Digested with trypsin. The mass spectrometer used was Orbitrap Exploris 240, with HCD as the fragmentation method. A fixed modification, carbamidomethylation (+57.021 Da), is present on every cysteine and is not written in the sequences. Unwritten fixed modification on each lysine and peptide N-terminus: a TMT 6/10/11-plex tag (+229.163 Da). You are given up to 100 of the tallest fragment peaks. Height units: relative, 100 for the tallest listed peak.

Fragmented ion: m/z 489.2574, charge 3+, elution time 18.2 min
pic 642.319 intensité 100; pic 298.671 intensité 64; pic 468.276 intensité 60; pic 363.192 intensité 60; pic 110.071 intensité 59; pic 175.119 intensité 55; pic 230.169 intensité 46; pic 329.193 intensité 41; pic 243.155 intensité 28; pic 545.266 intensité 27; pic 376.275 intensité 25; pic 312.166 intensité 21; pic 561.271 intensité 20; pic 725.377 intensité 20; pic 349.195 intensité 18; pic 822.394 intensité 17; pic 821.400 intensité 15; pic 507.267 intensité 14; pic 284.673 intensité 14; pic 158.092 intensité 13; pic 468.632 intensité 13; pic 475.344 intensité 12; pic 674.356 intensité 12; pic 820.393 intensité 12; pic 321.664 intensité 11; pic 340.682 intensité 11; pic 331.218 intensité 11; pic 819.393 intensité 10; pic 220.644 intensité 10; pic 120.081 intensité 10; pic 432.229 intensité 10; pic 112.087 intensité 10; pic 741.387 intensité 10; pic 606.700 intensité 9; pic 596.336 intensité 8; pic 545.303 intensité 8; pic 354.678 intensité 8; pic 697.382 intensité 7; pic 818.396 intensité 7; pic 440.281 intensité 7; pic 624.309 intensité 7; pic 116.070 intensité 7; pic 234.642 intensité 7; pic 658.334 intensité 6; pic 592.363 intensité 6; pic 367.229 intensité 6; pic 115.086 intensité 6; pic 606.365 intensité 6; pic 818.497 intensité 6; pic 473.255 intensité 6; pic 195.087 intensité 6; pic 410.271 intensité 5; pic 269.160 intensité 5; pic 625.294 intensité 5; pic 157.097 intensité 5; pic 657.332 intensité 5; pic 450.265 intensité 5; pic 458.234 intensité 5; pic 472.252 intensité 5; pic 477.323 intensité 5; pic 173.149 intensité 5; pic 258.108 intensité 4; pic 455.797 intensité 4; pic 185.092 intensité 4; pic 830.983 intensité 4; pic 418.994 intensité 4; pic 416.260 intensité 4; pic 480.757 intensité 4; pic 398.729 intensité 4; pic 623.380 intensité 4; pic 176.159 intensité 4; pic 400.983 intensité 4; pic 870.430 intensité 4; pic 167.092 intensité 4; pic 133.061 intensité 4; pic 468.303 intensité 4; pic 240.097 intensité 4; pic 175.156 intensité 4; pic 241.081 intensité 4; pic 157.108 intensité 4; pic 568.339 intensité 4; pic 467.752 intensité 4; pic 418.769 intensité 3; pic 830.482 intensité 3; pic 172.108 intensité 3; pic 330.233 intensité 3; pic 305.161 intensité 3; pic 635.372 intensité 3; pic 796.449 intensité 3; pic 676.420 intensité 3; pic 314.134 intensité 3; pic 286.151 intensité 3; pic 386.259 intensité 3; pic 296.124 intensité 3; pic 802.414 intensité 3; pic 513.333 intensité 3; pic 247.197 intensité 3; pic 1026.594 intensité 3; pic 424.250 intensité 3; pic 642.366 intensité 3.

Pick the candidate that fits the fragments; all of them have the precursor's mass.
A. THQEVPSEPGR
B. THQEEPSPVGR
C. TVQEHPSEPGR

Chosen: A (THQEVPSEPGR). The b and y ions that match come to 15 for A, 10 for B and 7 for C.

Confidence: 99%
Assignments: y1 +R (175.119), y3 +PG (329.193), y4 +E (458.234), y5 +S (545.266), y6 +P (642.319), y6 2+ (321.664), y7 +V (741.387), y8 +E (870.430), b1 +T (331.218), b2 +H (468.276), b2 2+ (234.642), b3 +Q (596.336), b3 2+ (298.671), b4 +E (725.377), b4 2+ (363.192), y1-H2O (157.108), y1-NH3 (158.092), y3-NH3 (312.166), y6-H2O (624.309), y6-NH3 (625.294), b2-H2O (450.265), b4-NH3 2+ (354.678), a2 (440.281), a3 (568.339), a4 (697.382), internal PS-CO (157.097), internal PS (185.092), internal QE-H2O (240.097), internal QE (258.108), internal PSE-H2O (296.124), internal PSE (314.134), imm. H (110.071), imm. R-NH3 (112.087), intact tag (230.169)